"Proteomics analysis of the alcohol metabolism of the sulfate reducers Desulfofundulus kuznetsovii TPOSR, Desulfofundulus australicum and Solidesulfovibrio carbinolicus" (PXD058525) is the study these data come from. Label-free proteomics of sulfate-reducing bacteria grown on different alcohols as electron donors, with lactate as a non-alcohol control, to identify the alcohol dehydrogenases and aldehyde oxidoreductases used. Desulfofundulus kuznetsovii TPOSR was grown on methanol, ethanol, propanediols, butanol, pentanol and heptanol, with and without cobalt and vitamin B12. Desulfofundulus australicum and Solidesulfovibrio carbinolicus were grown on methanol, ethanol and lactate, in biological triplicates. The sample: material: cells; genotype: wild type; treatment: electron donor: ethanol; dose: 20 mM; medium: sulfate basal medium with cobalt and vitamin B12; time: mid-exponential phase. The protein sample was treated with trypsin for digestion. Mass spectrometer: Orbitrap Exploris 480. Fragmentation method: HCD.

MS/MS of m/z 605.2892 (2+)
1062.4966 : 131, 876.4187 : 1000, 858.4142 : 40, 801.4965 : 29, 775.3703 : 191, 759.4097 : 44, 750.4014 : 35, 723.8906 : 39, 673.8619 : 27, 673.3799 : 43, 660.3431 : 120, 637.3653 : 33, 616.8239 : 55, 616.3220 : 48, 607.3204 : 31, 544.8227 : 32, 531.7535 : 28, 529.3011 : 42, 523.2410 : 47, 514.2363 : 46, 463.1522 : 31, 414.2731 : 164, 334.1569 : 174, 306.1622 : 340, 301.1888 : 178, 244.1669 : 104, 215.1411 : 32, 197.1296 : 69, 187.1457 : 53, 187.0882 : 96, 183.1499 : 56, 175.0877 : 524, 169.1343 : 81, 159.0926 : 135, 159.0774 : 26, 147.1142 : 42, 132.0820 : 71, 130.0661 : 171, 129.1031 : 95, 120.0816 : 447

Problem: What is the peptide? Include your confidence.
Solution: FWTDMDLGPK
ID confidence: 99%

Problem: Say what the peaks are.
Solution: {"imm(F)": 120.08, "y1-H2O": 129.10, "y1": 147.11, "imm(W)": 159.09, "y2": 244.17, "y3": 301.19, "a2": 306.16, "b2": 334.16, "y4": 414.27, "internal-TDMD": 463.15, "y9-NH3^2": 523.24, "y5": 529.30, "y9^2": 531.75, "y6": 660.34, "y7": 775.37, "y8-H2O": 858.41, "y8": 876.42, "y9": 1062.50}

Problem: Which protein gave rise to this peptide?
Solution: Heterodisulfide reductase subunit C (C3Y92_00555, A0A4P6HL63, Solidesulfovibrio carbinolicus), residues 144 to 153.